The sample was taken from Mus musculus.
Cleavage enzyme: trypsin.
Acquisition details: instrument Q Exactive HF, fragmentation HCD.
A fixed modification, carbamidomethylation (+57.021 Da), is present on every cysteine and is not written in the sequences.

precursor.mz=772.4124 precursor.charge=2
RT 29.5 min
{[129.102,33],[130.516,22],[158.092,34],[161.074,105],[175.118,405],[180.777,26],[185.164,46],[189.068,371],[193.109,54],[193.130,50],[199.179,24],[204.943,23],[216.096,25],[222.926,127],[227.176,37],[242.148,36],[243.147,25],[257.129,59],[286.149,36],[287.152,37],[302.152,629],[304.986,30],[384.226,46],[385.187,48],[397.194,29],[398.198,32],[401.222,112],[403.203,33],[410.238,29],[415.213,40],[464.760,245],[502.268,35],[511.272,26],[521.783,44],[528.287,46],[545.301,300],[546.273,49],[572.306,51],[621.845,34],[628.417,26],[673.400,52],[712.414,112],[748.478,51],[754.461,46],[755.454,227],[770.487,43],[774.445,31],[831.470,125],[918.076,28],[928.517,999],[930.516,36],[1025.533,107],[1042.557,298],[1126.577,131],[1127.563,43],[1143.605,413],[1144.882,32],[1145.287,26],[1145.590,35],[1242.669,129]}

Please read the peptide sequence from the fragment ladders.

The neutral mass calculated from the precursor m/z 772.4124 and charge 2+ is 1542.810 Da.

y series, read from the C-terminus, beginning at water plus a proton (19.018):
y1 175.118: +156.100 = R
y? 545.301: +370.183 = a gap, not read here
y? 673.400: +128.099 = K
y? 774.445: +101.045 = T
y? 831.470: +57.025 = G
y? 928.517: +97.047 = P
y? 1042.557: +114.040 = N
y? 1143.605: +101.048 = T
y? 1242.669: +99.064 = V
What is left from the last y ion to MH+: 301.15 = a gap, not read here

b ions in order from the N-terminus, measured from a proton (1.007):
b2 189.068: +188.061 = a gap consistent with G + M, or S + T
b3 302.152: +113.084 = L/I
b4 401.222: +99.070 = V
b5 502.268: +101.046 = T

These singly charged ions give only part of the sequence: <188.061>LVTNPGTK<370.183>R. Read L as L or I.

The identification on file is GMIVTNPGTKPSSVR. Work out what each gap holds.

Gap 188.061 -> GM (188.062)
Gap 370.183 -> PSSV (370.185)
Its calculated mass is 1542.819 Da, and the precursor gives 1542.810.

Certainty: firm
Marked peaks: 175.118 y1+ +R, 545.301 y5+, 673.400 y6+ +K, 774.445 y7+ +T, 831.470 y8+ +G, 928.517 y9+ +P, 464.760 y9++, 1042.557 y10+ +N, 521.783 y10++, 1143.605 y11+ +T, 572.306 y11++, 1242.669 y12+ +V, 621.845 y12++, 189.068 b2+ +GM, 302.152 b3+ +I, 401.222 b4+ +V, 502.268 b5+ +T, 158.092 y1-NH3+, 1025.533 y10-NH3+, 1126.577 y11-NH3+, 161.074 a2+, 216.096 internal TN